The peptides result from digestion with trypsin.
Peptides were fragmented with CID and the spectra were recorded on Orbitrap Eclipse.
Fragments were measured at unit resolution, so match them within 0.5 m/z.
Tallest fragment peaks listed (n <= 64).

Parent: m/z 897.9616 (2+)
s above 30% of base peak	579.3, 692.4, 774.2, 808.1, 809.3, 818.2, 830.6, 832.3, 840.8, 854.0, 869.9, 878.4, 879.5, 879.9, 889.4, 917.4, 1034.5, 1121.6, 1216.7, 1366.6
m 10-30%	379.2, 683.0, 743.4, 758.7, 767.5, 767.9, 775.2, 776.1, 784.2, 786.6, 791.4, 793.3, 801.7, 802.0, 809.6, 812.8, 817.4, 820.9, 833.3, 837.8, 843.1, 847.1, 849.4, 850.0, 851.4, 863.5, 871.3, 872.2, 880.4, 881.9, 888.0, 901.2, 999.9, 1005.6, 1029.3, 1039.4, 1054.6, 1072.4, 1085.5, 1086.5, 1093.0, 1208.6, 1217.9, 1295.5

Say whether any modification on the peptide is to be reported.
No.

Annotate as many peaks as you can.
y3 +CEK at 379.2, y5 +SL at 579.3, y6 +L at 692.4, y7 +V at 791.4, y8 +S at 878.4, y10 +GV at 1034.5, y11 +S at 1121.6, y12 +S at 1208.6, y13 +S at 1295.5, y14 +A at 1366.6, b9 at 818.2, b10 +V at 917.4, b13 +SVL at 1216.7, b12-H2O at 1085.5, y8 isotope at 879.5, b12-H2O isotope at 1086.5

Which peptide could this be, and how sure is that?
SLVEASSSGVSVLSLCEK
Posterior probability: 99%

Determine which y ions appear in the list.
y3, y5, y6, y7, y8, y10, y11, y12, y13 and y14.

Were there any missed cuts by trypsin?
No missed cleavages.

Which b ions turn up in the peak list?
b9, b10 and b13.

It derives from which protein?
Proliferation-associated protein 2G4 (Pa2g4, P50580), residues 34 to 51.